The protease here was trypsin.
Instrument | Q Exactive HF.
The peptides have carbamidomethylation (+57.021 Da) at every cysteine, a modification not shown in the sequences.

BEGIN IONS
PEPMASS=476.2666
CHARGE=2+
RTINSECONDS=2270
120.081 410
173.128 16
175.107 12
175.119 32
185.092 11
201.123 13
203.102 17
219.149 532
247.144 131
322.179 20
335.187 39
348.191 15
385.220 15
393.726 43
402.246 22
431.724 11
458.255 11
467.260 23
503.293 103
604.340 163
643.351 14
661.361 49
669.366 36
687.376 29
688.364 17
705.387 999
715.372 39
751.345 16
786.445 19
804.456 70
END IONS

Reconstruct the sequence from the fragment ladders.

Taking the precursor at m/z 476.2666 with its charge of 2+, we get a neutral mass of 950.519 Da.

Here is the y series, read from the C-terminus and starting from water plus a proton (19.018):
y1 175.119: +156.101 = R
y3 402.246: +227.127 = a gap consistent with A + R, or L/I + N, or Q + V
y4 503.293: +101.047 = T
y5 604.340: +101.047 = T
y6 705.387: +101.047 = T
y7 804.456: +99.069 = V
Step from the final y ion to the whole peptide (MH+): 147.07 = F

b ions: N-terminus first, starting mass one proton (1.007):
b2 247.144: +246.137 = a gap consistent with F + V
b3 348.191: +101.047 = T

Combined: FVTTT[227.127]R. These steps give only the mass of each gap.

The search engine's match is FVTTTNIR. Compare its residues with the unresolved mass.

The gap of 227.127 is NI, calculated 227.127.
Its calculated mass is 950.519 Da, and the precursor gives 950.519.

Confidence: almost certain
Matched peaks: 120.081: immonium F, 173.128: int. VT-CO, 175.107: int. TT-CO, 175.119: y1, 185.092: int. TT-H2O, 201.123: int. VT, 203.102: int. TT, 219.149: a2, 247.144: b2, 348.191: b3, 385.220: y3-NH3, 393.726: y7-H2O++, 402.246: y3, 467.260: precursor-H2O++, 503.293: y4, 604.340: y5, 687.376: y6-H2O, 688.364: y6-NH3, 705.387: y6, 786.445: y7-H2O, 804.456: y7